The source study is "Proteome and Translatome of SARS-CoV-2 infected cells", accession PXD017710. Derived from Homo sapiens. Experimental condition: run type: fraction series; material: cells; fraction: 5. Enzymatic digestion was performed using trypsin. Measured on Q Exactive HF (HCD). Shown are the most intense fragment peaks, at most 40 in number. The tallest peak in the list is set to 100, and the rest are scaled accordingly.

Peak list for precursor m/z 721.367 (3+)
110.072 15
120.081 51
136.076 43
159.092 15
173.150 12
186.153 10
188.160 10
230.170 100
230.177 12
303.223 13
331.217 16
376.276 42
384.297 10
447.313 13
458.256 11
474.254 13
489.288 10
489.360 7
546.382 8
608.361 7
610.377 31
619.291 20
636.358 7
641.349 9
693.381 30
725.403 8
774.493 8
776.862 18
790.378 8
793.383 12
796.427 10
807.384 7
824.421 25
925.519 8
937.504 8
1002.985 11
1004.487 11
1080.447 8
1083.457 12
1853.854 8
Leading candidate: [TMT6plex]-TTGFGMIYDSLDYAK[TMT6plex] with a sodium ion in place of a proton (+21.982 Da) (unlocalised)
Probability: 90%
From protein: Small ribosomal subunit protein eS24 (RPS24, P62847); Taxon: Homo sapiens
Peak labels:
| m/z | ion |
|---|---|
| 376.276 | y(1)+ |
| 447.313 | y(2)+ |
| 610.377 | y(3)+ |
| 725.403 | y(4)+ |
| 925.519 | y(6)+ |
| 331.217 | b(1)+ |
| 489.288 | b(3)+ |
| 636.358 | b(4)+ |
| 693.381 | b(5)+ |
| 824.421 | b(6)+ |
| 937.504 | b(7)+ |
| 303.223 | a(1)+ |
| 608.361 | a(4)+ |
| 796.427 | a(6)+ |
| 120.081 | imm(F) |
| 136.076 | imm(Y) |
| 230.170 | tag ion |